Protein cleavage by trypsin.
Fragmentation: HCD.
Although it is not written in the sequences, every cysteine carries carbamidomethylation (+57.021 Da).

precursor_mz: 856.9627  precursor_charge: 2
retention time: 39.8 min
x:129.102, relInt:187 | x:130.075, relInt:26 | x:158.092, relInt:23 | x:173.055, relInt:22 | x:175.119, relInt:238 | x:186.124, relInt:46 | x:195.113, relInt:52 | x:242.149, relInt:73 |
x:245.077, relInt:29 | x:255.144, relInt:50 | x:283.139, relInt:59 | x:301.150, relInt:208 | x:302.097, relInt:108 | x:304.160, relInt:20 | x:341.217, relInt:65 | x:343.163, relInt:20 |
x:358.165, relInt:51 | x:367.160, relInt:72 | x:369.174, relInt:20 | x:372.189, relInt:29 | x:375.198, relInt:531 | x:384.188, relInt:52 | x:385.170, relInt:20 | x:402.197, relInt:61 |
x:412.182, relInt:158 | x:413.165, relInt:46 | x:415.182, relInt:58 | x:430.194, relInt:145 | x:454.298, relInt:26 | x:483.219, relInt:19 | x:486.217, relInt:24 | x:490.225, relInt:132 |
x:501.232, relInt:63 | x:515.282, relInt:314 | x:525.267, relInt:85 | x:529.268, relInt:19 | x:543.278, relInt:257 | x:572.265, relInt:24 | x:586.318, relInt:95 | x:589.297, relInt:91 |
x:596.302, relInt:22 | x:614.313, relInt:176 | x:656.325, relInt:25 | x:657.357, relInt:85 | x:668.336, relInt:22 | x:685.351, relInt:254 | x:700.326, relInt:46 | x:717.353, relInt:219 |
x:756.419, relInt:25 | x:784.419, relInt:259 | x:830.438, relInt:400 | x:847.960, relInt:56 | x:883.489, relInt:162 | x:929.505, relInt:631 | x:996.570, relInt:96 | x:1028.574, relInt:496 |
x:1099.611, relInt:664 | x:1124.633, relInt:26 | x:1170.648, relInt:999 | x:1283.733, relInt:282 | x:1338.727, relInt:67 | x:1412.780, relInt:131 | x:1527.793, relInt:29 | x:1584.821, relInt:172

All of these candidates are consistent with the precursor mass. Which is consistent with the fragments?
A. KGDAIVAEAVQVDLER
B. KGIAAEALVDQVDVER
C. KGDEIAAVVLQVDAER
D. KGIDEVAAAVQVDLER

C

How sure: very high
Matched peaks:
| m/z | ion |
|---|---|
| 158.092 | y1-NH3 |
| 173.055 | int(GD) |
| 175.119 | y1 |
| 186.124 | b2 |
| 242.149 | int(LQ) |
| 245.077 | int(DE) |
| 283.139 | b3-H2O |
| 301.150 | b3 |
| 302.097 | int(GDE) |
| 304.160 | y2 |
| 341.217 | int(VLQ) |
| 343.163 | int(QVD) |
| 375.198 | y3 |
| 402.197 | a4 |
| 412.182 | b4-H2O |
| 413.165 | b4-NH3 |
| 415.182 | int(GDEI) |
| 430.194 | b4 |
| 490.225 | y4 |
| 515.282 | a5 |
| 525.267 | b5-H2O |
| 543.278 | b5 |
| 572.265 | y5-NH3 |
| 586.318 | a6 |
| 589.297 | y5 |
| 596.302 | b6-H2O |
| 614.313 | b6 |
| 657.357 | a7 |
| 685.351 | b7 |
| 700.326 | y6-NH3 |
| 717.353 | y6 |
| 784.419 | b8 |
| 830.438 | y7 |
| 847.960 | prec-H2O++ |
| 883.489 | b9 |
| 929.505 | y8 |
| 996.570 | b10 |
| 1028.574 | y9 |
| 1099.611 | y10 |
| 1124.633 | b11 |
| 1170.648 | y11 |
| 1283.733 | y12 |
| 1338.727 | b13 |
| 1412.780 | y13 |
| 1527.793 | y14 |
| 1584.821 | y15 |